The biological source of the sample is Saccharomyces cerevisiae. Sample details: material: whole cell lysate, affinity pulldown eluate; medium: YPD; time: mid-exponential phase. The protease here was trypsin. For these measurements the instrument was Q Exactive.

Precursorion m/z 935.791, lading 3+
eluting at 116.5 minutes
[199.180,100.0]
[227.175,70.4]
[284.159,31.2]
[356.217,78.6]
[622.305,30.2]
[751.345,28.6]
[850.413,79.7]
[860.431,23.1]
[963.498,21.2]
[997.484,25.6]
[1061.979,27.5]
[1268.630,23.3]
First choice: LLEVNNDGDSTEHITGLHWASINNR (good)
Molecular formula: C119H185N37O42; Calculated mass: 2804.3478 Da; Bond coverage: 6 of 24; Protein match: Palmitoyltransferase AKR1 (AKR1, P39010); Protein positions: 97-121; Organism: Saccharomyces cerevisiae; Order taken from the database: V4-N6, D7-I14, T15-L17, W19-R25
Peak identities:
199.180 a2
227.175 b2
356.217 b3
860.431 y7
997.484 y8
1061.979 y19++
1268.630 y11